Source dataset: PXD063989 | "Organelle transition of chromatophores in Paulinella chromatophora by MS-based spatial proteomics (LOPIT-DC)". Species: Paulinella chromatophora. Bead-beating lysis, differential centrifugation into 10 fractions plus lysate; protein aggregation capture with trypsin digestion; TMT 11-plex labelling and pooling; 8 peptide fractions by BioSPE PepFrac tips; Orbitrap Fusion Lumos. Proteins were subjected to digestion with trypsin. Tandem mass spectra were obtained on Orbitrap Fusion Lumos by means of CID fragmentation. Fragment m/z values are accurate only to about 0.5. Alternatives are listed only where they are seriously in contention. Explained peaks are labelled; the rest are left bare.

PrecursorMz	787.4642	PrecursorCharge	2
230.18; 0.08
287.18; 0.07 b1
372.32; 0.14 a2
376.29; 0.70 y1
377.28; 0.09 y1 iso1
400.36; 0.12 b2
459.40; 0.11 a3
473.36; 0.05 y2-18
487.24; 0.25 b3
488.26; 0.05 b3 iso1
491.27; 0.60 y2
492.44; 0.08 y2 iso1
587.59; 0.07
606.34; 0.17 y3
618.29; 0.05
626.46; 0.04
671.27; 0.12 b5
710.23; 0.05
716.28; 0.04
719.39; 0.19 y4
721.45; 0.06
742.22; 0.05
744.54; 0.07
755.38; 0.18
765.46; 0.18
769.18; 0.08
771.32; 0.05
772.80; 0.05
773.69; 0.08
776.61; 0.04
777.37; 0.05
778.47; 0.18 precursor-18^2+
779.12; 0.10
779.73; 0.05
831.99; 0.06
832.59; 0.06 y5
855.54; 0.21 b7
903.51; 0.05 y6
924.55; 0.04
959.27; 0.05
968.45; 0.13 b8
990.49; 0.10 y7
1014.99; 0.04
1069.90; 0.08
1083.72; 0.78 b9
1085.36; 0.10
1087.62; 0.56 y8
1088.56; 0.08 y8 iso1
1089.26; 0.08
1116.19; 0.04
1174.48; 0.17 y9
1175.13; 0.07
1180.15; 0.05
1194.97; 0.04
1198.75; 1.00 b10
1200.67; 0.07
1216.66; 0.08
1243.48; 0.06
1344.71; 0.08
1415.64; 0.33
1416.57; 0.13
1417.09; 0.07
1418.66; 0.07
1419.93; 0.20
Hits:
1. (tmt)-GLSPSALIDDK(tmt) [99%]
Modified residues: a TMT 6/10/11-plex tag on the N-terminus and a TMT 6/10/11-plex tag on K11 | Theoretical neutral mass: 1572.9129 Da | Mass error: +0.6 ppm | Cleavages seen: 10 of 10 | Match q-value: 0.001 | Protein: Glutamyl-tRNA(Gln) amidotransferase subunit B, organellar chromatophore (PCC_0364, B1X4D6) | Residues: 416-426 | Observed mass: 1572.914 Da | Stretches of unproven order: none